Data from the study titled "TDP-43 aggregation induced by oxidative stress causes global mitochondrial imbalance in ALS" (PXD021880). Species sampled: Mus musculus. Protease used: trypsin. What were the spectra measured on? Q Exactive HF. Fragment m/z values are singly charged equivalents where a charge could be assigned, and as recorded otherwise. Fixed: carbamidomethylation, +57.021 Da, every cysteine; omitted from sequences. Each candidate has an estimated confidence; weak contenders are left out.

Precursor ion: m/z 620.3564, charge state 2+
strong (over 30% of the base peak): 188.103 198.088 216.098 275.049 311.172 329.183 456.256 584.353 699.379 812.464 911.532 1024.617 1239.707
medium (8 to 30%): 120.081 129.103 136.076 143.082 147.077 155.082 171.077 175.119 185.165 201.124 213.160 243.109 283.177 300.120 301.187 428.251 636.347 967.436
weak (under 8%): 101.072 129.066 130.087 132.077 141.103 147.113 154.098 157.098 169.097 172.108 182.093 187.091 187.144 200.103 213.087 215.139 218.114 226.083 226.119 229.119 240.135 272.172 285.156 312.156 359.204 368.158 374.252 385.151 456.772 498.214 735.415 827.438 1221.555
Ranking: {"NTIVLDKPSPR": 0.99}
Mods: none
Mass error: -0.0 ppm
Backbone bonds with an ion: 9 of 10
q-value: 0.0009
Protein match: rRNA-processing protein UTP23 homolog (Utp23, Q9CX11)
Residues: 143-153
Taxon: Mus musculus
Precursor neutral mass: 1238.698 Da
Residues whose order the peaks leave open: N1-T2
Interpreted peaks: b2 (216.10); y5 (584.35); y8 (911.53); y7 (812.46); b3 (329.18); y4 (456.26); b3-H2O (311.17); a2 (188.10); y6 (699.38); b2-H2O (198.09); p (1239.71); y9 (1024.62); b4 (428.25); y1 (175.12); int LD-CO (201.12); a3 (301.19); int IV-CO (185.17); int IV (213.16); int TI-CO (187.14); b3-NH3 (312.16); int LD (229.12); int TI (215.14); y2 (272.17); y3 (359.20)